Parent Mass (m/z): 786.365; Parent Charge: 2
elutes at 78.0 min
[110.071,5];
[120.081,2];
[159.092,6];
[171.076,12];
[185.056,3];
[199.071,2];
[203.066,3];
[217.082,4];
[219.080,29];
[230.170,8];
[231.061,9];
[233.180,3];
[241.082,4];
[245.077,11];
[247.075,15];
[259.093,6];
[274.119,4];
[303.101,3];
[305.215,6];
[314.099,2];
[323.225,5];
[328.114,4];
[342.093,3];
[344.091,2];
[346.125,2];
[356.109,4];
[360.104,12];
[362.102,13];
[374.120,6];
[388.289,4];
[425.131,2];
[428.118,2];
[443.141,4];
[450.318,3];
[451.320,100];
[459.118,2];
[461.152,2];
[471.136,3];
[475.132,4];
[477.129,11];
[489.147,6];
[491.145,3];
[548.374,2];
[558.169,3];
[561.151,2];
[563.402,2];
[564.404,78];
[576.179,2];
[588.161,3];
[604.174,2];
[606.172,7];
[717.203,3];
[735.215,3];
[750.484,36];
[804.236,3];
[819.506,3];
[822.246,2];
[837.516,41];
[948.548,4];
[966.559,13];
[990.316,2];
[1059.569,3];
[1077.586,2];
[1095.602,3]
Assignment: DMDDEESWIK(tmtpro) (99%)
Elemental formula: C61[13C]7H103N13[15N]2O25S
Calculated monoisotopic mass: 1570.7146 Da
Cleavages seen: 8 of 9
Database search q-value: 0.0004
Observed mass: 1570.715 Da
Peak assignments: immonium W (159.092); internal ES-H2O (199.071); internal DD-CO (203.066); internal ES (217.082); a2 (219.080); internal DD (231.061); internal EE-H2O (241.082); internal DE (245.077); b2 (247.075); internal EE (259.093); internal SW (274.119); tag ion (305.215); internal EES-H2O (328.114); internal DDE-H2O (342.093); b3-H2O (344.091); internal EES (346.125); internal DEE-H2O (356.109); internal DDE (360.104); b3 (362.102); internal DEE (374.120); y1 (451.320); b4-H2O (459.118); internal DEES (461.152); b4 (477.129); internal DDEE (489.147); internal MDDE (491.145); y2 (564.404); b5-H2O (588.161); b5 (606.172); b6-H2O (717.203); b6 (735.215); y3 (750.484); b7-H2O (804.236); y4-H2O (819.506); b7 (822.246); y4 (837.516); y5-H2O (948.548); y5 (966.559); b8-H2O (990.316); y6-H2O (1077.586); y6 (1095.602)

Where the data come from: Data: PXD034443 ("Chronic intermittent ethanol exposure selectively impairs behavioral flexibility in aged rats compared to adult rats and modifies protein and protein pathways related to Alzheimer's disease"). The specimen is from Rattus norvegicus. Conditions of this sample: material: hippocampus; time: young adult (8 weeks old at start); tmt mix: ethanol gavage and water gavage rats; fraction: 3. Digested with trypsin. Data were collected on Q Exactive HF.